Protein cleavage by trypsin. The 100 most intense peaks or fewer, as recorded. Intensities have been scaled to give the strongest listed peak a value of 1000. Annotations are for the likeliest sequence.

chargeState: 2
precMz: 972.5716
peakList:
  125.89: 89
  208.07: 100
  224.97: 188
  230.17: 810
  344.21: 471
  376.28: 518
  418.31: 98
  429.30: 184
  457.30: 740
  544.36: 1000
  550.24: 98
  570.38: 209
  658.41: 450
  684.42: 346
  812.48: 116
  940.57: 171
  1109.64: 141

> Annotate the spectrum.
230.17 (tag ion) | 344.21 (b(1)) | 376.28 (y(1)) | 429.30 (a(2)) | 457.30 (b(2)) | 544.36 (y(3)) | 570.38 (b(3)) | 658.41 (y(4)) | 684.42 (b(4)) | 812.48 (b(5)) | 940.57 (precursor-CH4SO^2)

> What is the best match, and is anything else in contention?
(tmt)-NLINQM(ox)LTINPAK(tmt)
ID confidence: almost certain, 99%

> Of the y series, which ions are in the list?
y1, y3 and y4.

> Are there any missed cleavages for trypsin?
None.